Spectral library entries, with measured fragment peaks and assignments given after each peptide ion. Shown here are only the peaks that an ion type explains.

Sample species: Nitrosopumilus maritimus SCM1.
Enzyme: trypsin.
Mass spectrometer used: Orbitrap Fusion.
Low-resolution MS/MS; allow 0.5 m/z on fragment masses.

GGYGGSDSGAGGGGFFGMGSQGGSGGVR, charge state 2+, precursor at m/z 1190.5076
175.1, 16 "y1+" | 278.2, 9 "b3+" | 317.1, 10 "b4-H2O+" | 331.2, 11 "y3+" | 388.3, 21 "y4+" |
461.2, 14 "b6-H2O+" | 475.3, 15 "y5+" | 532.3, 17 "y6+" | 589.3, 48 "y7+" | 590.3, 9 "y7+ M+1" |
663.3, 14 "b8-H2O+" | 717.3, 27 "y8+" | 720.3, 8 "b9-H2O+" | 786.4, 10 "y9-H2O+ or y18++" | 791.3, 28 "b10-H2O+" |
804.4, 22 "y9+" | 809.4, 9 "b10+" | 848.4, 12 "b11-H2O+" | 850.4, 8 "y20++" | 861.5, 92 "y10+" |
862.4, 19 "y10+ M+1" | 893.9, 10 "y21++" | 992.5, 31 "y11+" | 1037.5, 10 "b14+" | 1049.5, 100 "y12+" |
1050.5, 32 "y12+ M+1" | 1052.0, 13 "y25++" | 1181.5, 32 "precursor-H2O++" | 1184.5, 8 "b15+" | 1196.6, 69 "y13+" |
1197.6, 26 "y13+ M+1" | 1331.6, 10 "b16+" | 1343.7, 19 "y14+" | 1400.7, 20 "y15+" | 1457.7, 25 "y16+" |
1458.7, 17 "y16+ M+1" | 1501.7, 9 "b18-H2O+" | 1514.7, 38 "y17+" | 1515.7, 20 "y17+ M+1" | 1519.7, 8 "b18+" |
1571.8, 72 "y18+" | 1572.8, 35 "y18+ M+1" | 1642.8, 23 "y19+" | 1643.8, 10 "y19+ M+1" | 1699.8, 26 "y20+" |
1700.8, 8 "y20+ M+1" | 1786.9, 25 "y21+"
ID confidence: confident, 99%

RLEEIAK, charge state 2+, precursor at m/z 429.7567
129.1, 47 "a1+" | 147.1, 48 "y1+" | 200.2, 8 "y2-H2O+" | 218.2, 28 "y2+" | 270.3, 3 "b2+" |
331.3, 6 "y3+" | 371.4, 3 "a3+" | 399.3, 12 "b3+" | 460.3, 2 "y4+" | 500.4, 11 "a4+" |
511.3, 8 "b4-NH3+" | 512.3, 2 "b4-NH3+ M+1" | 528.4, 100 "b4+" | 529.4, 22 "b4+ M+1" | 613.4, 23 "a5+" |
624.4, 5 "b5-NH3+" | 625.4, 2 "b5-NH3+ M+1" | 641.4, 55 "b5+" | 642.4, 20 "b5+ M+1" | 684.4, 31 "a6+ or y6-H2O+" |
695.4, 3 "b6-NH3+" | 712.5, 50 "b6+" | 713.5, 22 "b6+ M+1"
ID confidence: confident, 99%

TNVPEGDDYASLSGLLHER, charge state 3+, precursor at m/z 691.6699
175.1, 7 "y1+" | 199.1, 10 "b2-NH3+" | 216.1, 100 "b2+" | 304.2, 5 "y2+" | 315.2, 13 "b3+" |
395.3, 13 "b4-NH3+" | 441.3, 10 "y3+" | 554.4, 9 "y4+" | 587.4, 16 "y16+++" | 724.4, 13 "y6+" |
766.9, 7 "y14++" | 811.5, 19 "y7+" | 812.5, 9 "y7+ M+1" | 831.4, 6 "y15++" | 871.0, 6 "y16-H2O++" |
880.0, 79 "y16++" | 924.6, 9 "y8+" | 929.5, 7 "y17++" | 986.5, 12 "y18++" | 1011.6, 19 "y9+" |
1012.6, 11 "y9+ M+1" | 1082.7, 19 "y10+" | 1083.6, 7 "y10+ M+1" | 1245.7, 9 "y11+" | 1246.8, 8 "y11+ M+1" |
1532.9, 5 "y14+"
ID confidence: confident, 99%